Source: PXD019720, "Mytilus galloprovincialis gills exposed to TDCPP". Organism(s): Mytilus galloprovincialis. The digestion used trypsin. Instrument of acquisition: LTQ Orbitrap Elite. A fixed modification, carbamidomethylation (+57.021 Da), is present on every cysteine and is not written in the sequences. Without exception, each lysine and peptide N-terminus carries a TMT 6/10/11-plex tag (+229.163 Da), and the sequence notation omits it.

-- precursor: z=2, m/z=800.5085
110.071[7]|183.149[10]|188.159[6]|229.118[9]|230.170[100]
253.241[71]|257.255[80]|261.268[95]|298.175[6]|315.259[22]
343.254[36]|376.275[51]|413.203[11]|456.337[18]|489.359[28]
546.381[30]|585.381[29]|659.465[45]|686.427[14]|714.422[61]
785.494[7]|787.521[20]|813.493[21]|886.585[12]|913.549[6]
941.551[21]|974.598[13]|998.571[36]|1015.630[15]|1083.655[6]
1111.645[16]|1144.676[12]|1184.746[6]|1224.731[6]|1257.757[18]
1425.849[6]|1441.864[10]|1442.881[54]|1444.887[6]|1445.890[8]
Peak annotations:
y(1) +K 376.28
y(2) +L 489.36
y(4) +GI 659.47
y(5) +Q 787.52
y(6) +V 886.59
y(7) +E 1015.63
y(8) +E 1144.68
y(9) +L 1257.76
b(1) +I 343.25
b(2) +L 456.34
b(3) +E 585.38
b(4) +E 714.42
b(5) +V 813.49
b(6) +Q 941.55
b(7) +G 998.57
b(8) +I 1111.65
b(9) +L 1224.73
a(1) 315.26
a(4) 686.43
a(5) 785.49
a(6) 913.55
a(8) 1083.66
int EV 229.12
whole tag 230.17
Best candidate: ILEEVQGILK
Confidence in the match: very strong
Molecular formula: C68[13C]8H132N14[15N]2O20
Mass error: +0.7 ppm
Intensity explained: 59%
Measured neutral mass: 1599.002 Da
Residues whose order the peaks leave open: none